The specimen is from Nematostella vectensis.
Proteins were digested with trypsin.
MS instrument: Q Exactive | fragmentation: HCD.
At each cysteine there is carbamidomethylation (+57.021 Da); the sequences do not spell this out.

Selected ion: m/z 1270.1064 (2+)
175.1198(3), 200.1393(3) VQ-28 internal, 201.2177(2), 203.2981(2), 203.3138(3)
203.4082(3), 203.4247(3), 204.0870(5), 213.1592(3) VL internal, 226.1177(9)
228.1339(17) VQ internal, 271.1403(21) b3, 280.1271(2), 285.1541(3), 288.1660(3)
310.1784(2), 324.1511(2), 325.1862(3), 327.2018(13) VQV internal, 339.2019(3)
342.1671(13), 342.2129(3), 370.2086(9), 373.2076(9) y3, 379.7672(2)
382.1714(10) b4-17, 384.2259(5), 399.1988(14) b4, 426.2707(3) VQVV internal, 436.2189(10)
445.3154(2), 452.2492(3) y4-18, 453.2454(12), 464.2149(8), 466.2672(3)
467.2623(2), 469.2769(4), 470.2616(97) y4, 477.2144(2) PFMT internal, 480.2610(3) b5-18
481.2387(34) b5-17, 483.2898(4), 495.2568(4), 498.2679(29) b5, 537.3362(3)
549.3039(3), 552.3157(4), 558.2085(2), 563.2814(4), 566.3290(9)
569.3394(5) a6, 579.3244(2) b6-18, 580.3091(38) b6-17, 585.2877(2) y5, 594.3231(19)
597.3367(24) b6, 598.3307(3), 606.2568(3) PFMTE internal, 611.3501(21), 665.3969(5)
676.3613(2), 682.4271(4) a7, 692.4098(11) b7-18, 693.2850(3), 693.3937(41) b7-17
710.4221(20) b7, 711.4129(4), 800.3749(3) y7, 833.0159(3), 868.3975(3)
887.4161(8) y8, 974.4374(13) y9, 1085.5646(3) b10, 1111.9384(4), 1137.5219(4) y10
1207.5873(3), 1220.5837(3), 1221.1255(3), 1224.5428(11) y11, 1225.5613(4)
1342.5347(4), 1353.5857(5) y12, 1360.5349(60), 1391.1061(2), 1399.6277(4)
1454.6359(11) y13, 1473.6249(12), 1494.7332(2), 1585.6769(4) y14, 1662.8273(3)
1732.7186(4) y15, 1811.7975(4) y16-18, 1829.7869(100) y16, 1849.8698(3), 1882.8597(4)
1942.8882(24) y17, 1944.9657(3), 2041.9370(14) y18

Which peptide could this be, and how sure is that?
GNVQVVLPFMTESYSSSQDPPEK 98%

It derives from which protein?
E1 ubiquitin-activating enzyme (NEMVEDRAFT_v1g129964, A7SSG6), residues 555 to 577.

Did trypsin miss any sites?
No missed sites.